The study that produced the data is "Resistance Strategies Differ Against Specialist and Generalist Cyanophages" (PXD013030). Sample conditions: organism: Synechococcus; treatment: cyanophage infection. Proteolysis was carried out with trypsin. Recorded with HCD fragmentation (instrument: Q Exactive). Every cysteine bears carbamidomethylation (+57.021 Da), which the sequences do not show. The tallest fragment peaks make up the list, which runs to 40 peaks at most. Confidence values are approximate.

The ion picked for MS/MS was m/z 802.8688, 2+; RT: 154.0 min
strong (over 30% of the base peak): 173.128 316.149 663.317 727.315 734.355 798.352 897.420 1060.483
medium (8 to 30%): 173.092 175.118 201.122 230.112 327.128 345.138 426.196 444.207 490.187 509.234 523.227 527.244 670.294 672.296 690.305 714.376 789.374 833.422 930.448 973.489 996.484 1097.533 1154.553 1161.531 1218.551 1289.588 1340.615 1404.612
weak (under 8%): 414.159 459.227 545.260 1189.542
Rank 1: SIDAGTYVAGFSNM(ox)R
Est. probability: 99%
Mods: oxidation on M14
Chemical formula: C68H105N19O24S
Monoisotopic mass: 1603.7301 Da
Precursor error: -4.4 ppm
Explained intensity: 87%
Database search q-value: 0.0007
Observed mass: 1603.723 Da
Specificity: one end was not made by the enzyme
Peak identities: 175.118 y1, 523.227 y4, 670.294 y5, 727.315 y6, 798.352 y7, 897.420 y8, 1060.483 y9, 1161.531 y10, 1218.551 y11, 1289.588 y12, 1404.612 y13, 201.122 b2, 316.149 b3, 444.207 b5, 545.260 b6, 459.227 y4-CH4SO, 663.317 y6-CH4SO, 734.355 y7-CH4SO, 833.422 y8-CH4SO, 996.484 y9-CH4SO, 1097.533 y10-CH4SO, 1154.553 y11-CH4SO, 1340.615 y13-CH4SO, 426.196 b5-H2O, 527.244 b6-H2O, 690.305 b7-H2O, 789.374 b8-H2O, 173.128 a2, 230.112 int. AGT, 345.138 int. DAGT